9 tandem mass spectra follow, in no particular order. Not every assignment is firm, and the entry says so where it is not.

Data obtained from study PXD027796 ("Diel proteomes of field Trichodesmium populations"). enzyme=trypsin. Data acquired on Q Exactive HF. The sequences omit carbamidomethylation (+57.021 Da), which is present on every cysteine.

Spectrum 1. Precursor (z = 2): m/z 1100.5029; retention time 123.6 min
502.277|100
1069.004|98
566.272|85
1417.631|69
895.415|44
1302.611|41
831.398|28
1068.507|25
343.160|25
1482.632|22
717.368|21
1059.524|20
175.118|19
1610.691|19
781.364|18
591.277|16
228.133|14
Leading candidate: GGLDFTKDDENINSQPFM[Oxidation]R
Certainty: 30%
Other candidates: GGLDFTKDDENINSQP[Oxidation]FMR (10%); another sequence or form (60%)
The site of the modification is ambiguous.
Matched peaks, taking the likeliest candidate: 175.118 = y1; 228.133 = b3; 343.160 = b4; 502.277 = y4-CH4SO; 566.272 = y4; 591.277 = b6; 717.368 = y6-CH4SO; 781.364 = y6; 1417.631 = y12-CH4SO

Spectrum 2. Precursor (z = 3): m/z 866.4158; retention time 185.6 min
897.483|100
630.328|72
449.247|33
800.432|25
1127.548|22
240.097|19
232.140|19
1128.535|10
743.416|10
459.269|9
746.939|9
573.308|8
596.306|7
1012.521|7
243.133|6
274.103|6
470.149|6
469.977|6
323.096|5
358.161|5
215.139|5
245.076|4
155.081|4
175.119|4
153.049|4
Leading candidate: ESGLNLDELLEQEDDPGLGNGGLGR
Certainty: 90%
Other candidates: n/a
Peptide ends: one end was not made by the enzyme
Order not fixed by the main ion series: E1-G3, L4-E13, G21-L23
Matched peaks: 155.081 = int(PG); 175.119 = y1; 215.139 = int(EL-CO); 232.140 = y2; 243.133 = int(EL); 245.076 = int(DE); 274.103 = b3; 358.161 = int(LDE); 449.247 = y10^2+; 459.269 = y5; 573.308 = y6; 596.306 = b6-H2O; 630.328 = y7; 743.416 = y8; 800.432 = y9; 897.483 = y10; 1012.521 = y11; 1127.548 = y12

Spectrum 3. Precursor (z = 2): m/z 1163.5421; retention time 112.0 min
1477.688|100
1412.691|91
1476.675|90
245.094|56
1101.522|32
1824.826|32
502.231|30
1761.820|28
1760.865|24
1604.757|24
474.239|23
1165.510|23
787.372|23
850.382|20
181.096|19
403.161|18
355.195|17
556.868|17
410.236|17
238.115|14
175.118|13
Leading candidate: M[Oxidation]PSAVGYQPTLGTEM[Oxidation]GELQER
Certainty: 35%
Other candidates: MP[Oxidation]SAVGYQPTLGTEM[Oxidation]GELQER (5%); another sequence or form (60%)
The site of the modification is ambiguous.
Matched peaks, taking the likeliest candidate: 175.118 = y1; 181.096 = b2-CH4SO; 245.094 = b2; 355.195 = int(PSAV); 403.161 = b4; 474.239 = a5; 502.231 = b5; 850.382 = b8; 1165.510 = y10; 1412.691 = y13-CH4SO; 1476.675 = y13; 1477.688 = y13 M+1; 1604.757 = y14; 1824.826 = y16

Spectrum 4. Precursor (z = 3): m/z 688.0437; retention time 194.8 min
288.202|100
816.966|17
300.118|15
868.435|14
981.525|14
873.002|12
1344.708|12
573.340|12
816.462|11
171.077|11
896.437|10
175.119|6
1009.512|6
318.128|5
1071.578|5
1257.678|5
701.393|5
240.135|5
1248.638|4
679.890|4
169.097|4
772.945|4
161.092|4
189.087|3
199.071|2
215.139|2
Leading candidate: unassigned

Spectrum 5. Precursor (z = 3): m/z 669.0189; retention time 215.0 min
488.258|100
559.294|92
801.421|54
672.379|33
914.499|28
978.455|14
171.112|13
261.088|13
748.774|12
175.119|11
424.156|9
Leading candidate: AVMEYLAAEILELAGNAAR
Certainty: 90%
Other candidates: n/a
Peptide ends: one end was not made by the enzyme
Order not fixed by the main ion series: A1-V2, M3-E9, G15-A18
Matched peaks: 171.112 = b2; 175.119 = y1; 261.088 = int(ME); 424.156 = int(MEY); 488.258 = y5; 559.294 = y6; 672.379 = y7; 801.421 = y8; 914.499 = y9; 978.455 = b9

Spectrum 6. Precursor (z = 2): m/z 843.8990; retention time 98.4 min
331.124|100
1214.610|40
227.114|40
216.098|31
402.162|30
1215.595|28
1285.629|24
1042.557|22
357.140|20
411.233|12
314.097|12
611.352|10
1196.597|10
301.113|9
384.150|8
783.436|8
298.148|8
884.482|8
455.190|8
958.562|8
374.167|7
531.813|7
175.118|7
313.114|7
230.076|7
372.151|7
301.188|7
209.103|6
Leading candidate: TNDAAGDGTTTATVLAHA
Certainty: 99%
Other candidates: n/a
Peptide ends: one end was not made by the enzyme
Order not fixed by the main ion series: T1-N2, G6-D7, G8-T9, T11-A12, T13-V14, H17-A18
Matched peaks: 209.103 = y2-H2O; 216.098 = b2; 227.114 = y2; 230.076 = int(ND); 298.148 = y3; 301.113 = int(NDA); 313.114 = b3-H2O; 314.097 = b3-NH3; 331.124 = b3; 372.151 = int(NDAA); 374.167 = a4; 384.150 = b4-H2O; 402.162 = b4; 411.233 = y4; 455.190 = b5-H2O; 611.352 = y6; 783.436 = y8; 884.482 = y9; 1042.557 = y11; 1196.597 = y13-H2O; 1214.610 = y13; 1285.629 = y14

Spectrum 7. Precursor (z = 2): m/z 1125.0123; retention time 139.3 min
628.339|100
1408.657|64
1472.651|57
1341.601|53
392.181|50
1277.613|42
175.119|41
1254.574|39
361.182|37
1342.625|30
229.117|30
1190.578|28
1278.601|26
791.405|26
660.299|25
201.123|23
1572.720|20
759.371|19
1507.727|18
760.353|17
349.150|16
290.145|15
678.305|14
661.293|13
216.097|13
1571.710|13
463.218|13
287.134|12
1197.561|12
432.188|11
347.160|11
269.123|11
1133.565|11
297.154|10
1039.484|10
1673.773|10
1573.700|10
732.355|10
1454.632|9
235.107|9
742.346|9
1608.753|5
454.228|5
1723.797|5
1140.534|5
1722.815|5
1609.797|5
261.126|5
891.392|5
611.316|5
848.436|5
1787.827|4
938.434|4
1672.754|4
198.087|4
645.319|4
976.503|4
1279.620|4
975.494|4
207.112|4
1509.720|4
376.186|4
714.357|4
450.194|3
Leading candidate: DLYANTVMSGGTTM[Oxidation]YPGIADR
Certainty: 99%
Other candidates: n/a
Order not fixed by the main ion series: D1-L2, P16-I18
Matched peaks: 175.119 = y1; 198.087 = int(NT-H2O); 201.123 = a2; 207.112 = int(YA-CO); 216.097 = int(NT); 229.117 = b2; 235.107 = int(YA); 269.123 = int(ANT-H2O); 287.134 = int(ANT); 290.145 = y2; 349.150 = int(YAN); 361.182 = y3; 392.181 = b3; 450.194 = int(YANT); 454.228 = int(PGIAD); 463.218 = b4; 611.316 = y6-NH3; 628.339 = y6; 660.299 = b6-H2O; 678.305 = b6; 759.371 = b7-H2O; 760.353 = b7-NH3; 791.405 = y7; 891.392 = b8-NH3; 938.434 = y8; 1039.484 = y9; 1140.534 = y10; 1190.578 = y12-CH4SO; 1197.561 = y11; 1254.574 = y12; 1277.613 = y13-CH4SO; 1341.601 = y13; 1408.657 = y14-CH4SO; 1454.632 = y14-H2O; 1472.651 = y14; 1571.710 = y15; 1572.720 = y15 M+1; 1608.753 = y16-CH4SO; 1672.754 = y16; 1722.815 = y17-CH4SO

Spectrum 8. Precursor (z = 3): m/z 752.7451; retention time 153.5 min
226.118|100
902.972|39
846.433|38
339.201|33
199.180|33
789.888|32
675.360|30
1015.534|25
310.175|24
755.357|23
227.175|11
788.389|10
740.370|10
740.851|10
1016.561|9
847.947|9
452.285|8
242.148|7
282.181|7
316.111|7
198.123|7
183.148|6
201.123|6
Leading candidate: LIPQLIVIRPADGN[Deamidated]ETSGAYK
Certainty: 85%
Other candidates: another sequence or form (15%)
Order not fixed by the main ion series: P3-Q4, V7-N14, E15-A19, Y20-K21
Matched peaks: 198.123 = int(PQ-CO); 199.180 = a2; 226.118 = int(PQ); 227.175 = b2; 242.148 = int(QL); 310.175 = y2; 339.201 = int(IPQ); 452.285 = b4; 755.357 = y7; 789.888 = y15^2+; 846.433 = y16^2+; 902.972 = y17^2+; 1015.534 = y19^2+

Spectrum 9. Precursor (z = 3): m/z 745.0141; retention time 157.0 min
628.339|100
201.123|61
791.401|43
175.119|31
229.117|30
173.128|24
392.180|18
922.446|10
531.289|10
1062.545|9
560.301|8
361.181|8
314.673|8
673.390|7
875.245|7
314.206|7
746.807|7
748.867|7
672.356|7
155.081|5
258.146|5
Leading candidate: DLYANTVMSGGTTMYPGIADR
Certainty: 90%
Other candidates: n/a
Order not fixed by the main ion series: D1-L2, A4-T13, G17-I18, A19-D20
Matched peaks: 155.081 = int(PG); 175.119 = y1; 201.123 = a2; 229.117 = b2; 314.673 = y6^2+; 361.181 = y3; 392.180 = b3; 531.289 = y5; 628.339 = y6; 791.401 = y7; 922.446 = y8